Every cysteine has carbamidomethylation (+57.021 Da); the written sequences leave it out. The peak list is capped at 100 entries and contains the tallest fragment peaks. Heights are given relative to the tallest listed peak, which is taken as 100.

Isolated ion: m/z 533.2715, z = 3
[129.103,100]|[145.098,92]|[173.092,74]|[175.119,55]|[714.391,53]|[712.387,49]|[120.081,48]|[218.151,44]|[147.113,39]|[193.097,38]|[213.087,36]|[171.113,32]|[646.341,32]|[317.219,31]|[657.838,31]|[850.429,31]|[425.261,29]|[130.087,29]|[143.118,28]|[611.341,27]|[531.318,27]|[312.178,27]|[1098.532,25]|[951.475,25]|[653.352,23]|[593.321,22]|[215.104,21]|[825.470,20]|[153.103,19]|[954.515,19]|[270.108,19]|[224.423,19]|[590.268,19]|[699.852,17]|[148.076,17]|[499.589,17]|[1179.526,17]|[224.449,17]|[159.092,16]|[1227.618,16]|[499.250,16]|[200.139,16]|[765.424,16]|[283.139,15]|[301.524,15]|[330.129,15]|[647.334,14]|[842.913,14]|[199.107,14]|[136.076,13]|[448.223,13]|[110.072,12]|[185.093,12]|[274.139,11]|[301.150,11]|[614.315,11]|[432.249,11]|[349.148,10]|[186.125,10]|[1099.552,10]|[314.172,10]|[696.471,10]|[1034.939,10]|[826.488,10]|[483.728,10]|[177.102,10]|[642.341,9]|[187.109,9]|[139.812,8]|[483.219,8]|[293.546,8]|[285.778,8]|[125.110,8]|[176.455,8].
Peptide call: TPDGKFTGFDVDVAK with an M+1 precursor
Certainty: 80%
Could also be: TATPDGTEITWLHR, probability 5%
Measured neutral mass: 1596.793 Da (M+1 peak)
Fragment assignments (first sequence): y1-H2O = 129.103, imm(F) = 120.081, y2 = 218.151, y1 = 147.113, a2 = 171.113, y6 = 646.341, y3 = 317.219, y8 = 850.429, y1-NH3 = 130.087, y5 = 531.318, y10 = 1098.532, b9 = 951.475, int. PDG = 270.108, y13^2 = 699.852, b5 = 499.250, y2-H2O = 200.139, int. DVD = 330.129, b2 = 199.107, int. DGKF = 448.223, int. DGK = 301.150, y4 = 432.249, int. VDV = 314.172, y12^2 = 642.341

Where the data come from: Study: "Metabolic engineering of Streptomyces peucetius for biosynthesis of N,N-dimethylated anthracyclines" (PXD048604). The origin of the sample is Streptomyces peucetius subsp. caesius. Cleaved with trypsin. Run on Q Exactive HF, fragmented with HCD.